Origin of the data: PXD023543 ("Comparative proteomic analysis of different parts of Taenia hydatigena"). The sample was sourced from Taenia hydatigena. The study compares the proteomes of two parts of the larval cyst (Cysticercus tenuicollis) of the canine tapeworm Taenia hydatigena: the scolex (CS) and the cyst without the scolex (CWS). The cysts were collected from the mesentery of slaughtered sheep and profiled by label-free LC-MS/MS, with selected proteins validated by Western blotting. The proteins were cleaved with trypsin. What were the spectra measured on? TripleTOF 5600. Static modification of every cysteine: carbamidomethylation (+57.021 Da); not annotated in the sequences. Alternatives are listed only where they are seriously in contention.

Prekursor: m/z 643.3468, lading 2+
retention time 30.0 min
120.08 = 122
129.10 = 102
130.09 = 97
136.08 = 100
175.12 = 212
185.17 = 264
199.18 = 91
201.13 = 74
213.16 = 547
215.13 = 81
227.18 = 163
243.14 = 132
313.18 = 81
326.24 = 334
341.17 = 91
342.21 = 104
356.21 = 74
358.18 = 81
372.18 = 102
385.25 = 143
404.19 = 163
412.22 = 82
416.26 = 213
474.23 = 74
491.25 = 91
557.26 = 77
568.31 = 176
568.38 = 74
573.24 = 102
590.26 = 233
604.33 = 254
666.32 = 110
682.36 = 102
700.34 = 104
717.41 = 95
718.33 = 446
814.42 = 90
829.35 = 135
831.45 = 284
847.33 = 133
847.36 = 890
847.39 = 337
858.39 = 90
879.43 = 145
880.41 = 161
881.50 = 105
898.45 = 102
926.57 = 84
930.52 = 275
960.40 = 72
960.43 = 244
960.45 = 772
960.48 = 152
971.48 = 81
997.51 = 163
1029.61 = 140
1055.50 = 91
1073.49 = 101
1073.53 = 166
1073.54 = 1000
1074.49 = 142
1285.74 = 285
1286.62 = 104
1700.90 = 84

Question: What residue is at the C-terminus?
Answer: Arginine (R)

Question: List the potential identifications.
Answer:
* VLLLEQWNDR (prob. 99%)

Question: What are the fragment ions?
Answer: 175.12 = y1 +R; 404.19 = y3 +ND; 590.26 = y4 +W; 718.33 = y5 +Q; 847.36 = y6 +E; 960.45 = y7 +L; 1073.53 = y8 +L; 213.16 = b2 +VL; 326.24 = b3 +L; 568.38 = b5 +LE; 573.24 = y4-17; 829.35 = y6-18; 185.17 = a2
Likely co-fragmented peptide: NKDPLNDTVVNLLQESK/3 at m/z 643.01, with 243.14 = b2; 491.25 = y4; 568.31 = b5; 604.33 = y5; 831.45 = y7